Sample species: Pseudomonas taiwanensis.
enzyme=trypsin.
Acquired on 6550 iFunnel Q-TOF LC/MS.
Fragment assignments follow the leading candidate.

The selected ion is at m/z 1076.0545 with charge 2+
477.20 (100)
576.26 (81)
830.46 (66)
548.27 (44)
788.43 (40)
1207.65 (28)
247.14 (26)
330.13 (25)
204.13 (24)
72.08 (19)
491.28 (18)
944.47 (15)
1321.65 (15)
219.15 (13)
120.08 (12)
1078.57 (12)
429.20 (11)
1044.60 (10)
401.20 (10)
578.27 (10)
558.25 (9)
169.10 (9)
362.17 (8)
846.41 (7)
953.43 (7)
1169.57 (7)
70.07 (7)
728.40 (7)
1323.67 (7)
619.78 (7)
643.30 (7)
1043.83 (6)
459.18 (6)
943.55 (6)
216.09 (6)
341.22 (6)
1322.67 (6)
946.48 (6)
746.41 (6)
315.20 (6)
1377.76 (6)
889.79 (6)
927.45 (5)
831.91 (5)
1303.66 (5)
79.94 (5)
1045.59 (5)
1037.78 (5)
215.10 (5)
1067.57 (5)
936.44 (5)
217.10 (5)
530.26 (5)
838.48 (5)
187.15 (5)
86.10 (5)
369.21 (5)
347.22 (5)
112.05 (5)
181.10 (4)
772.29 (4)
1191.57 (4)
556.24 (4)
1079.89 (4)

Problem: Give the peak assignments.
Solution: 70.07 = immonium P | 72.08 = immonium V | 86.10 = immonium L/I | 120.08 = immonium F | 204.13 = y2 | 215.10 = int VD | 219.15 = a2 | 247.14 = b2 | 330.13 = int VDD | 362.17 = b3 | 369.21 = int PTGI | 429.20 = int VDDV | 459.18 = b4-18 | 477.20 = b4 | 491.28 = y5 | 548.27 = a5 | 558.25 = b5-18 | 576.26 = b5 | 788.43 = y15^2 | 830.46 = y8 | 943.55 = y9 | 944.47 = b9 | 1044.60 = y10 | 1067.57 = precursor-17^2 | 1207.65 = y11 | 1303.66 = b12-18 | 1321.65 = b12 | 1377.76 = y13

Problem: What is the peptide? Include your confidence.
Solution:
1) FVDDVPTGIYTIPEISSIGK [99%]

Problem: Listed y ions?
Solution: y2, y5, y8, y9, y10, y11, y13 and y15.